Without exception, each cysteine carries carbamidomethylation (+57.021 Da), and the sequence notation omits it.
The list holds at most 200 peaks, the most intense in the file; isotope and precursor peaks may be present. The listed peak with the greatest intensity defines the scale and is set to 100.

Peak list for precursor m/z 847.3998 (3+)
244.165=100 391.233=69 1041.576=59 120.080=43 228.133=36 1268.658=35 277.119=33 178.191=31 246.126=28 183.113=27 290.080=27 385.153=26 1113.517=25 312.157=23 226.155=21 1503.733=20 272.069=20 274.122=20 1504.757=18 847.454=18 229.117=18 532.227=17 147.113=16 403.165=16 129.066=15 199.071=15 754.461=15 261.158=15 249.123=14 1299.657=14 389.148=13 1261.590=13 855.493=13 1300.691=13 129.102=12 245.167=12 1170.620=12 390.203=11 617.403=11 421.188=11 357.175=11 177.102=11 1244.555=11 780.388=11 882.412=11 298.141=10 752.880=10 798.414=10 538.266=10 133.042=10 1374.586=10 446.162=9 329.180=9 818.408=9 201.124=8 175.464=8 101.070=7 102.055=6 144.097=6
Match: GAVECLFEMGFEEGETHLIFPK
How sure: secure, 99%
Mods: only the fixed ones | Theoretical neutral mass: 2539.1763 Da | Error: +0.5 ppm | Matched intensity: 69% | Backbone bonds with an ion: 14 of 21 | Observed mass: 2539.178 Da
Ions assigned:
y(2)	244.165
y(3)	391.233
y(9)	1041.576
imm F	120.080
b(3)	228.133
internal FE	277.119
internal CL-CO	246.126
internal EC	290.080
internal ECL-H2O	385.153
y(2)-H2O	226.155
y(13)	1503.733
internal EC-H2O	272.069
internal CL	274.122
internal VE	229.117
y(1)	147.113
internal ECL	403.165
b(2)	129.066
y(6)	754.461
internal LF	261.158
internal FE-CO	249.123
y(11)	1299.657
internal VEC	389.148
y(7)	855.493
y(1)-H2O	129.102
y(2)+i	245.167
y(10)	1170.620
internal LFE	390.203
y(5)	617.403
internal CLF	421.188
b(4)	357.175
y(15)^2	882.412
imm C(cam)	133.042
a(4)	329.180
internal VE-CO	201.124
a(2)	101.070
imm E	102.055

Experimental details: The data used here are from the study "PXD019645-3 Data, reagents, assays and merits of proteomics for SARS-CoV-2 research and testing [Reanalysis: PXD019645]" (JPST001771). Sample conditions: material: cells. The protease here was trypsin. Spectra were acquired on Orbitrap Fusion Lumos.